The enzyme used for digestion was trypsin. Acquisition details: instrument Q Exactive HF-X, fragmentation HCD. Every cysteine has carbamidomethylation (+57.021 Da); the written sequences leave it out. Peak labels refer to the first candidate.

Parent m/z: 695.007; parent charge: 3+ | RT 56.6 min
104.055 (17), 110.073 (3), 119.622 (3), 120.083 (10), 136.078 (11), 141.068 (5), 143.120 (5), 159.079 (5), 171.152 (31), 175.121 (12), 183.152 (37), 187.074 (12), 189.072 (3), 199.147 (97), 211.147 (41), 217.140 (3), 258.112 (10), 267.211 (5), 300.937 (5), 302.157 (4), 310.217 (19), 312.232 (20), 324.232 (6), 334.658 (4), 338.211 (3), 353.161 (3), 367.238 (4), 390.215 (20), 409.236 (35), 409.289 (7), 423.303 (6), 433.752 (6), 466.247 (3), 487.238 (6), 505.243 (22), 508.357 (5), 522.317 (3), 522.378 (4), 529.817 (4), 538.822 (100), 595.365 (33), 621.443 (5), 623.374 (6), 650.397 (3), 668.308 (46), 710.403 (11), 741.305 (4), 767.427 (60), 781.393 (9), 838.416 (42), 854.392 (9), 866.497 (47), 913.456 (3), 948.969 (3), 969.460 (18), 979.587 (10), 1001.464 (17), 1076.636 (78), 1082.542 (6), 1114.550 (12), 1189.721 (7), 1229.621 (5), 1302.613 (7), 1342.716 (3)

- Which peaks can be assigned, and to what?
  y1 at 175.121 | y3 at 390.215 | y4 at 505.243 | y5 at 668.308 | y5 2+ at 334.658 | y6 at 781.393 | y7 at 838.416 | y8 at 969.460 | y9 at 1082.542 | y10 at 1229.621 | y15 2+ at 913.456 | y16 2+ at 948.969 | b2 at 187.074 | b3 at 258.112 | b7 at 741.305 | b8 at 854.392 | b9 at 1001.464 | b10 at 1114.550 | b12 at 1302.613 | a2 at 159.079 | int LMG at 302.157 | int SQH at 353.161 | int SQHL at 466.247 | immonium M at 104.055 | immonium H at 110.073 | immonium F at 120.083 | immonium Y at 136.078

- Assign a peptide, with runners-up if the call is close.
  ADAMSQHLFLMGLYDTNR
Chance of being right: 99%
Lower-ranked matches: nothing close

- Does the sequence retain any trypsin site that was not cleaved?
  No missed sites.

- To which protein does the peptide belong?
  NAD-dependent malic enzyme (Conversion of malate into pyruvate) (maeC, A0A2X0QBC8, Brochothrix thermosphacta), residues 54 to 71; it is shared, with other genes numbering 1.

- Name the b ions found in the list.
  b2, b3, b7, b8, b9, b10 and b12.